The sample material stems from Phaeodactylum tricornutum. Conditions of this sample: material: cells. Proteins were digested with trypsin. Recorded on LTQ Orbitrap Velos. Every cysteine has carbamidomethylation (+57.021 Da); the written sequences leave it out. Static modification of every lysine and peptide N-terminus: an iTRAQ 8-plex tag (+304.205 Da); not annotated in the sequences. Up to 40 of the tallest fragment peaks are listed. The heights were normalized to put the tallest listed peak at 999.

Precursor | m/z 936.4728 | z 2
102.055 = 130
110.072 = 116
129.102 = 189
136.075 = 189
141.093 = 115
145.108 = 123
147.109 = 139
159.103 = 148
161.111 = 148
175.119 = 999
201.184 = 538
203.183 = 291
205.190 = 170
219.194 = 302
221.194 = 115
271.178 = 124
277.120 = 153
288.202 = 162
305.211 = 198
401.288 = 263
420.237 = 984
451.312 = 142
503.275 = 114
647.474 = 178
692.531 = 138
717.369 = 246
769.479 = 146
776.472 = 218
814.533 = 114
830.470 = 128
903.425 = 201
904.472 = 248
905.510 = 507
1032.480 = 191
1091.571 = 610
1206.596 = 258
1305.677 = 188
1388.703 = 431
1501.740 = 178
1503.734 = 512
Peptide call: DM[Oxidation]VDADEVFEIIR (confidence 0.99)
PTMs: oxidation on M2 | Precursor mass error: +1.1 ppm | Backbone bonds with an ion: 9 of 12 | Species: Phaeodactylum tricornutum | Neutral mass: 1870.931 Da | Order not fixed by the main ion series: A5-D6, V8-E10
Peak annotations:
y(1) 175.119
b(1) 420.237
y(9) 1091.571
y(7) 905.510
y(12)-CH4SO 1388.703
y(3) 401.288
y(10) 1206.596
p-CH4SO^2 904.472
b(4)-CH4SO 717.369
y(6) 776.472
cleaved tag 305.211
b(7)-CH4SO 1032.480
y(11) 1305.677
y(2) 288.202
internal FE 277.120
imm E 102.055
y(2)-NH3 271.178
b(2)-CH4SO 503.275